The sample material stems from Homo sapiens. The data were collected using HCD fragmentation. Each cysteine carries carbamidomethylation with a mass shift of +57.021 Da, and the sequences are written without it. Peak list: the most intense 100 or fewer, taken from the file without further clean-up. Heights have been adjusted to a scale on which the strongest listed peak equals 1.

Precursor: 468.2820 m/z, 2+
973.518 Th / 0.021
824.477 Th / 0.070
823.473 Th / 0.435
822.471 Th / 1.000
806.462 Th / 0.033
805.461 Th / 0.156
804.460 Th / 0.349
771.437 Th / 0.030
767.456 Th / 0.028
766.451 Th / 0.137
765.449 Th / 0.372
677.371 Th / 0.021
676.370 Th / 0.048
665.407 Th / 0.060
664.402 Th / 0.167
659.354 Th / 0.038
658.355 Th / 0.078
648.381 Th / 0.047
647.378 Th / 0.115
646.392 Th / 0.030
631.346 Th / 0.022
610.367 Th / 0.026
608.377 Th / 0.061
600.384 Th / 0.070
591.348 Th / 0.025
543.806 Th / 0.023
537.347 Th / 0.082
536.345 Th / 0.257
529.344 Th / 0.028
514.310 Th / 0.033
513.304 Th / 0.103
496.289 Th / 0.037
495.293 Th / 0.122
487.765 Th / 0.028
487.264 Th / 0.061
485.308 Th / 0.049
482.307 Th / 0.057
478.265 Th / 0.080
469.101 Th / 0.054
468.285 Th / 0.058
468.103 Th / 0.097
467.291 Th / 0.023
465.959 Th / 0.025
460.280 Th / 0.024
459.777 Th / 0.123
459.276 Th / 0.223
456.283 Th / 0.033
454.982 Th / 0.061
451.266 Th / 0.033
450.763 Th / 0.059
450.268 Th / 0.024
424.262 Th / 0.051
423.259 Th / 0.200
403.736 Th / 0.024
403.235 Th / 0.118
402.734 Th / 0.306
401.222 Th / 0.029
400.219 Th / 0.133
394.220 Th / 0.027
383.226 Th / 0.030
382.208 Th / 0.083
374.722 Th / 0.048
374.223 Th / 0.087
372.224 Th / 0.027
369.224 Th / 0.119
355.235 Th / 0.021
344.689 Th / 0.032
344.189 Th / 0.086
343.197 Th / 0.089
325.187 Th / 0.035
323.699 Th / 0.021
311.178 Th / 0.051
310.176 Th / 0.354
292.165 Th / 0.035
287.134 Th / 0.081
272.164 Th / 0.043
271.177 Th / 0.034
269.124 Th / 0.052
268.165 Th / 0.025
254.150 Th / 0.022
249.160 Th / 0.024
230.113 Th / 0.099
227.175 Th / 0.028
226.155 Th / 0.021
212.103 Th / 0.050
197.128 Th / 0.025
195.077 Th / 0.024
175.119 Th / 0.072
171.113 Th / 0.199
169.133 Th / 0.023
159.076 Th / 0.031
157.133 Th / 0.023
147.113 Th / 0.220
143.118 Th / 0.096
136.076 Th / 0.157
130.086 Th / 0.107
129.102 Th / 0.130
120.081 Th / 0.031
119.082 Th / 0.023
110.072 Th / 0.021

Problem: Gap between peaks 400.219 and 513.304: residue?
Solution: It works out to 113.085, which fits leucine or isoleucine (L/I) (residue mass 113.084).

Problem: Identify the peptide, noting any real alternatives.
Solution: LGTQLLYK 99%

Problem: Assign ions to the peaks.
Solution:
- 147.113: y1+
- 310.176: y2+
- 423.259: y3+
- 536.345: y4+
- 664.402: y5+
- 765.449: y6+
- 383.226: y6++
- 822.471: y7+
- 171.113: b2+
- 400.219: b4+
- 513.304: b5+
- 129.102: y1-H2O+
- 130.086: y1-NH3+
- 292.165: y2-H2O+
- 647.378: y5-NH3+
- 374.223: y6-H2O++
- 804.460: y7-H2O+
- 402.734: y7-H2O++
- 254.150: b3-H2O+
- 382.208: b4-H2O+
- 495.293: b5-H2O+
- 608.377: b6-H2O+
- 771.437: b7-H2O+
- 143.118: a2+
- 372.224: a4+
- 485.308: a5+
- 459.276: precursor-H2O++
- 159.076: internal GT
- 212.103: internal TQ-H2O
- 227.175: internal LL
- 230.113: internal TQ
- 269.124: internal GTQ-H2O
- 287.134: internal GTQ
- 325.187: internal TQL-H2O
- 343.197: internal TQL
- 355.235: internal QLL
- 456.283: internal TQLL
- 136.076: immonium Y
- 311.178: y2+ iso1
- 374.722: y6-H2O++ iso1
- 401.222: b4+ iso1
- 403.235: y7-H2O++ iso1
- 403.736: y7-H2O++ iso2
- 424.262: y3+ iso1
- 459.777: precursor-H2O++ iso1
- 460.280: precursor-H2O++ iso2
- 514.310: b5+ iso1
- 537.347: y4+ iso1
- 648.381: y5-NH3+ iso1
- 665.407: y5+ iso1
- 766.451: y6+ iso1
- 767.456: y6+ iso2
- 805.461: y7-H2O+ iso1
- 806.462: y7-H2O+ iso2
- 823.473: y7+ iso1
- 824.477: y7+ iso2

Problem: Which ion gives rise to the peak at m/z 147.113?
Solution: m/z 147.113 represents y1+, namely the last residue (K), charge 1+.